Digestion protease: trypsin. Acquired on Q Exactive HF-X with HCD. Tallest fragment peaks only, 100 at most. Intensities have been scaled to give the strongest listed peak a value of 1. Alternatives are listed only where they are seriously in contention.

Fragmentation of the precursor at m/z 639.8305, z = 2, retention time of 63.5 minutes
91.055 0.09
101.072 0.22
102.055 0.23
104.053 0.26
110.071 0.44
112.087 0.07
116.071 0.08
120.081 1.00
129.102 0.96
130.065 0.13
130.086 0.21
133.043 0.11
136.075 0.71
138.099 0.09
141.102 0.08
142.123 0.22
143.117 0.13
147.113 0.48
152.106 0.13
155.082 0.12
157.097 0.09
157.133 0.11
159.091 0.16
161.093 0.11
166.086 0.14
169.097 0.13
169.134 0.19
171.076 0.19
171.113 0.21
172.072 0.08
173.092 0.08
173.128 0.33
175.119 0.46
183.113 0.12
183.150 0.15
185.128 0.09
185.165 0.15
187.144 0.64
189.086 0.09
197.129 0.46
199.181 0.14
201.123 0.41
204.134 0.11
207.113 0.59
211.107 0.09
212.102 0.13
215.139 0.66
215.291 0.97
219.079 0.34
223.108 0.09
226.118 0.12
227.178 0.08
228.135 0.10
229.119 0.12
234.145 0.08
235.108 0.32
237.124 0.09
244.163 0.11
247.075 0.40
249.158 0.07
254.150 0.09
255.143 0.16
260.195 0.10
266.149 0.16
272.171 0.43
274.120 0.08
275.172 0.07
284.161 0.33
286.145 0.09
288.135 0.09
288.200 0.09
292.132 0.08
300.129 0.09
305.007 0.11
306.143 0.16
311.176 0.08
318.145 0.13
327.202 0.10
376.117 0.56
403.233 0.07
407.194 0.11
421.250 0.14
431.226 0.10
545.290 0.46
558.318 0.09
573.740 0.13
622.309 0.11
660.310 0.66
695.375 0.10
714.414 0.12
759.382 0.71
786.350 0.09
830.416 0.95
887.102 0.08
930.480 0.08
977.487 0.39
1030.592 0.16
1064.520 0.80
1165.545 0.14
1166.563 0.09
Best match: LTSFAVDC(cam)IPR (confident)
Formula: C56H91N15O17S | Calculated mass: 1277.6438 Da | Matched intensity: 37% | Bonds covered: 8 of 10 | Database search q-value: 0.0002 | Observed mass: 1277.646 Da
Peak annotations:
112.087 Imm-R-NH3
120.081 Imm-F
133.043 Imm-C(cam)
175.119 y1
187.144 a2
197.129 b2-H2O
215.139 b2
255.143 y2-NH3
272.171 y2
284.161 b3-H2O
288.135 int(SFA-H2O)
306.143 int(SFA)
407.194 y7-NH3(2+)
431.226 b4-H2O
545.290 y4
660.310 y5
759.382 y6
830.416 y7
977.487 y8
1064.520 y9